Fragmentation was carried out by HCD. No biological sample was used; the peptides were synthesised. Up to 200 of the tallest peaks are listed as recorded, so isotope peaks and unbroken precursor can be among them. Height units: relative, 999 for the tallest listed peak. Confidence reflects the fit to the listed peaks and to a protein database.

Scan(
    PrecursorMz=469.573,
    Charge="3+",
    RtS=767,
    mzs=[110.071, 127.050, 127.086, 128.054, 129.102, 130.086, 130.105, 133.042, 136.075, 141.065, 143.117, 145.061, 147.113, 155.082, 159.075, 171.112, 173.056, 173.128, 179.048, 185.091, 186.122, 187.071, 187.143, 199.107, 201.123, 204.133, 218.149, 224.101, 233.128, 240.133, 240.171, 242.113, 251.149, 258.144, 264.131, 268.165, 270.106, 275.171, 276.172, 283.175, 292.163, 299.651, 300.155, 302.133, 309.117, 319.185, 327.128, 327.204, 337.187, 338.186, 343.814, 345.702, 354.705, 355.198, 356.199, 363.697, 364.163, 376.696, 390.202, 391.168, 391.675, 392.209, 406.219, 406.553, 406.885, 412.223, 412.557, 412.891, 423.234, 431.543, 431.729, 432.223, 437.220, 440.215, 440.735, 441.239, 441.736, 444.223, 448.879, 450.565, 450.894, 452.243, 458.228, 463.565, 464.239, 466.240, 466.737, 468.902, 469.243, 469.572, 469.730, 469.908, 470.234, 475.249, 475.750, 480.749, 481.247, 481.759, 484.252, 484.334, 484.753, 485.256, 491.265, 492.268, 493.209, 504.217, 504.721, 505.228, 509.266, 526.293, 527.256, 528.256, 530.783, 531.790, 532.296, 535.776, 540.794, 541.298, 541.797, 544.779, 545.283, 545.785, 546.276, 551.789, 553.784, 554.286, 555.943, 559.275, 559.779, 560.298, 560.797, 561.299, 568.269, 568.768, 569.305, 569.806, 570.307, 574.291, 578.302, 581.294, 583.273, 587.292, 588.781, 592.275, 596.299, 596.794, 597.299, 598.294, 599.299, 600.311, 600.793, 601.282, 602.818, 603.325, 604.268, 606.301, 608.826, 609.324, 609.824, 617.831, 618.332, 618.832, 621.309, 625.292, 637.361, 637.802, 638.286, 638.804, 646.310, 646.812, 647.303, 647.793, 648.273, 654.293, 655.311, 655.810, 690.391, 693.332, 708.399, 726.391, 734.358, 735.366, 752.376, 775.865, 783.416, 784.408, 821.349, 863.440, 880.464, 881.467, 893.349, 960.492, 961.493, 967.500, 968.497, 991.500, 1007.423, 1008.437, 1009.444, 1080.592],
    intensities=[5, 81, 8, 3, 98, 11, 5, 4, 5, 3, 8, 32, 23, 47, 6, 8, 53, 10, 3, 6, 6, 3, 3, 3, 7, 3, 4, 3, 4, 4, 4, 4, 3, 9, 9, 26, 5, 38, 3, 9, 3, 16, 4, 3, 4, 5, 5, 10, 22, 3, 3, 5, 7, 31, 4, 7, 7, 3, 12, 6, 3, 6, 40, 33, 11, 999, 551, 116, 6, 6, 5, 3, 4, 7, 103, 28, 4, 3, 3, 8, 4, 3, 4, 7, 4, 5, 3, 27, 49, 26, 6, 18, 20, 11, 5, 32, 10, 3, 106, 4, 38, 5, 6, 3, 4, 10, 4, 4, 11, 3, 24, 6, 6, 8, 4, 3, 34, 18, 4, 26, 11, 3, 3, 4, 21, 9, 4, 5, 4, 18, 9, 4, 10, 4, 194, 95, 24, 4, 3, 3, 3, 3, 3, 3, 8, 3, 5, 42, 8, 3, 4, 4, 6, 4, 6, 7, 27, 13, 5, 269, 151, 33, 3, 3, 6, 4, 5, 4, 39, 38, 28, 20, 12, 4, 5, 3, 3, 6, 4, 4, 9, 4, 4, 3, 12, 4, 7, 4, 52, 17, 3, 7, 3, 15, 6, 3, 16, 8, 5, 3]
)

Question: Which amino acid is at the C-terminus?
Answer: Lysine (K)

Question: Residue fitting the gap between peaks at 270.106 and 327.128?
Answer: The step is 57.022; glycine (G) has residue mass 57.021 and matches it.

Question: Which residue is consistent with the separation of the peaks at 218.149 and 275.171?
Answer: The gap is 57.022, which matches glycine (G), residue mass 57.021.

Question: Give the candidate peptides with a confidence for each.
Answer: GDPGLSPGKAHDGAK (confident)

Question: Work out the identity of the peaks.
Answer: y1 (147.113) | y2 (218.149) | y3 (275.171) | y4 (390.202) | y5(2+) (264.131) | y6 (598.294) | y6(2+) (299.651) | y7 (726.391) | y7(2+) (363.697) | y8 (783.416) | y8(2+) (392.209) | y10 (967.500) | y10(2+) (484.252) | y11 (1080.592) | y11(2+) (540.794) | y12(2+) (569.305) | y13(2+) (617.831) | y14(3+) (450.565) | b2 (173.056) | b3 (270.106) | b4 (327.128) | b5 (440.215) | b10 (880.464) | b10(2+) (440.735) | b11(2+) (509.266) | y1-H2O (129.102) | y1-NH3 (130.086) | y2-NH3 (201.123) | y3-NH3 (258.144) | y10-H2O(2+) (475.249) | y11-H2O(2+) (531.790) | y12-H2O(2+) (560.298) | y13-H2O(2+) (608.826) | b4-H2O (309.117) | b10-H2O(2+) (431.729) | b10-NH3(2+) (432.223) | a2 (145.061) | a3 (242.113) | a5 (412.223) | precursor-H2O(3+) (463.565) | precursor(3+) (469.572) | internal PG-CO (127.086) | internal GL-CO (143.117) | internal PG (155.082) | internal GL (171.112) | internal SP (185.091) | internal GK (186.122) | internal PGL (268.165) | internal PGK (283.175) | internal PGLS (355.198) | internal PGKAHD (606.301) | imm(H) (110.071) | y1-H2O isotope (130.105) | y3 isotope (276.172) | y6(2+) isotope (300.155) | internal PGLS isotope (356.199) | b10(2+) isotope (441.239) | precursor(3+) isotope (469.908) | y10-H2O(2+) isotope (475.750) | y10(2+) isotope (484.753) | y10(2+) 2nd isotope (485.256) | y11-H2O(2+) isotope (532.296) | y11(2+) isotope (541.298) | y11(2+) 2nd isotope (541.797) | y12-H2O(2+) isotope (560.797) | y12-H2O(2+) 2nd isotope (561.299) | y12(2+) isotope (569.806) | y12(2+) 2nd isotope (570.307) | y6 isotope (599.299) | y13-H2O(2+) isotope (609.324) | y13-H2O(2+) 2nd isotope (609.824) | y13(2+) isotope (618.332) | y13(2+) 2nd isotope (618.832) | b10 isotope (881.467) | y10 isotope (968.497)